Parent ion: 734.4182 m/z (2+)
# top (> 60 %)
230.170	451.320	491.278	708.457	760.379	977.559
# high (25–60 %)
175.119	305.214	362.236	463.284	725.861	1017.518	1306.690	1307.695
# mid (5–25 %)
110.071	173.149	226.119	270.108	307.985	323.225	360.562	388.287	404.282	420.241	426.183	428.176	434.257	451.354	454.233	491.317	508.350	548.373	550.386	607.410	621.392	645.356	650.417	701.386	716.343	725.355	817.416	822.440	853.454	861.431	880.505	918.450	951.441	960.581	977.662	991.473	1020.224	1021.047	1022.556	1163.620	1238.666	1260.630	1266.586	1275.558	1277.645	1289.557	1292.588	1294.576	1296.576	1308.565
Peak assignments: 270.108 is internal PGD, 305.214 is whole tag, 362.236 is b1+, 428.176 is internal PGDTG, 451.320 is y1+, 463.284 is a2+, 491.278 is b2+, 550.386 is y2+, 607.410 is y3+, 645.356 is b4+, 708.457 is y4+, 760.379 is b5+, 861.431 is b6+, 880.505 is y6+, 918.450 is b7+, 977.559 is y7+, 1017.518 is b8+
Peptide: (+304.21)-GEPGDTGVK(+304.21)
Estimated probability: 99%
Formula: C51[13C]14H108N12[15N]4O21 | Precursor mass error: -0.5 ppm | Share of listed intensity explained: 50% | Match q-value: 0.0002 | Protein's organism: Mus musculus

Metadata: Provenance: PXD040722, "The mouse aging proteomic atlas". This sample is of Mus musculus origin. Experimental condition: strain: C57BL/6J; genotype: wild type; mixed in run: ages 6, 15, 24 and 30 months. Cleaved with trypsin. The data come from Orbitrap Fusion Lumos.